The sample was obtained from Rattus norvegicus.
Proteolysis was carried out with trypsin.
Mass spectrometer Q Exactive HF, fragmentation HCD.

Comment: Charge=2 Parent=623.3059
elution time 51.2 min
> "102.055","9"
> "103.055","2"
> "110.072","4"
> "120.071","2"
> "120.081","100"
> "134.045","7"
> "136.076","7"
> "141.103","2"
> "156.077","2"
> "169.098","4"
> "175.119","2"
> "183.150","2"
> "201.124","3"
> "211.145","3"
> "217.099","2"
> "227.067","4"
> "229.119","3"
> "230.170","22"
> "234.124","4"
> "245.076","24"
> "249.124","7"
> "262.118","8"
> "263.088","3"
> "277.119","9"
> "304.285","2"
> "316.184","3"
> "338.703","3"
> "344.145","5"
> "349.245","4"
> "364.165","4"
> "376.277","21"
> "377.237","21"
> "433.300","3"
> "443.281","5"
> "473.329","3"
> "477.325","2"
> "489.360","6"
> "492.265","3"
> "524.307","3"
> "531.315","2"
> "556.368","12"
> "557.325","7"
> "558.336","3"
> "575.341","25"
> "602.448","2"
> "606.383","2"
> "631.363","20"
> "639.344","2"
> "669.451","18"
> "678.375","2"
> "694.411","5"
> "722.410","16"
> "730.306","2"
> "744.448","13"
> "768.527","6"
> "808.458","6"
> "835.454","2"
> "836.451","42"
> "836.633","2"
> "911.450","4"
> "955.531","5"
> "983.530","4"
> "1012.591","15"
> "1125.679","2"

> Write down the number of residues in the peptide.
Its length is 8 residues.

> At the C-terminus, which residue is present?
Aspartate, written D.

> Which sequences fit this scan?
[+229.1629]-FPTFNFED
ID confidence: 99%

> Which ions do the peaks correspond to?
y1 +D 134.045, y2 +E 263.088, b1 +[+229.1629]-F 377.237, b3 +PT 575.341, b4 +F 722.410, b5 +N 836.451, b6 +F 983.530, y2-H2O 245.076, b3-H2O 557.325, a1 349.245, a4 694.411, a5 808.458, a6 955.531, int. FN-CO 234.124, int. TF 249.124, int. FN 262.118, int. FE 277.119, imm(E) 102.055, imm(F) 120.081, whole tag 230.170

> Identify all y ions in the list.
y1 and y2.

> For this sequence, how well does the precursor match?
Calc. m/z 623.3031, error +4.5 ppm.